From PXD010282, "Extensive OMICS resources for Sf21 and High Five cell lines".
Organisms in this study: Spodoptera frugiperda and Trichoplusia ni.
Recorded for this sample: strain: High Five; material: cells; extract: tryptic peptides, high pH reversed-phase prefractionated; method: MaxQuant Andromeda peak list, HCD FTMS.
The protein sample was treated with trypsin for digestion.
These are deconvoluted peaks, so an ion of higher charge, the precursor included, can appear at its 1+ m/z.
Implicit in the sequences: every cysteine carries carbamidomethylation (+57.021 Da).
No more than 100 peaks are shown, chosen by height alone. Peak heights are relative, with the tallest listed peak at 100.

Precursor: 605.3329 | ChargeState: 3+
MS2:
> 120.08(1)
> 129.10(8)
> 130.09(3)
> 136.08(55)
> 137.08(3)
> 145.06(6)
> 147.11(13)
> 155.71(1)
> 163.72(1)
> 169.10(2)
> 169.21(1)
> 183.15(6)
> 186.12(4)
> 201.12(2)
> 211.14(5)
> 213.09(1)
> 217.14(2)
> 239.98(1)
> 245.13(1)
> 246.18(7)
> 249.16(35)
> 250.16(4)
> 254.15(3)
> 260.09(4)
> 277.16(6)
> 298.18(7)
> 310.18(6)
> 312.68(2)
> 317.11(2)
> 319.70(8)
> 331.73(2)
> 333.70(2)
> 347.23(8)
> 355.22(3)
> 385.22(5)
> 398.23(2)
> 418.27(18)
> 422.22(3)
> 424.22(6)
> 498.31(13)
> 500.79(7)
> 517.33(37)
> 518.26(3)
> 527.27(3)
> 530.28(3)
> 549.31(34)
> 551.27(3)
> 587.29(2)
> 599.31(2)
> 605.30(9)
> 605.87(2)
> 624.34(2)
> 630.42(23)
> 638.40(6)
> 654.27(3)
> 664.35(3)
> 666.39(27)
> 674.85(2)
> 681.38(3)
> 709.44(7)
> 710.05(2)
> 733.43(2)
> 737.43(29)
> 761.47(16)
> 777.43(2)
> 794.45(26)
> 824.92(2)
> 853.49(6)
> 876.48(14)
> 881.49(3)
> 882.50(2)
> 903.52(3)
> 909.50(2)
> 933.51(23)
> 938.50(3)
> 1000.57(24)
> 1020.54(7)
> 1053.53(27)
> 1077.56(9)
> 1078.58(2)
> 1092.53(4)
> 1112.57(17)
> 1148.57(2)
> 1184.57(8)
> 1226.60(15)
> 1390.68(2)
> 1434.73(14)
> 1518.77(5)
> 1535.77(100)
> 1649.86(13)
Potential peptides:
1. LN(deam)RLPAAGSGDMIVATVK: 98%
Modified residues: deamidation on N2; Formula: C78H136N22O25S; Theoretical neutral mass: 1812.9768 Da; Mass error: +0.1 ppm; Intensity explained: 49%; Bond coverage: 15 of 17; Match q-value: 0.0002; Organism: Spodoptera frugiperda; Stretches of unproven order: L1-R3
Interpreted peaks: 129.10 = y1-H2O, 130.09 = y1-NH3, 145.06 = internal-GS, 147.11 = y1, 169.10 = internal-PA, 183.15 = internal-LP-CO, 201.12 = a2, 211.14 = internal-LP, 217.14 = internal-MI-CO, 245.13 = internal-MI, 246.18 = y2, 260.09 = internal-SGD, 298.18 = b5 2+, 317.11 = internal-GSGD, 333.70 = b6 2+, 347.23 = y3, 385.22 = b3, 418.27 = y4, 498.31 = b4, 517.33 = y5, 518.26 = b11-H2O 2+, 527.27 = b11 2+, 530.28 = y11-H2O 2+, 630.42 = y6, 638.40 = a6, 666.39 = b6, 709.44 = a7, 737.43 = b7, 761.47 = y7, 777.43 = b8-NH3, 794.45 = b8, 853.49 = a9, 876.48 = y8, 881.49 = b9, 933.51 = y9, 938.50 = b10, 1020.54 = y10, 1053.53 = b11, 1077.56 = y11, 1184.57 = b12, 1649.86 = b17-H2O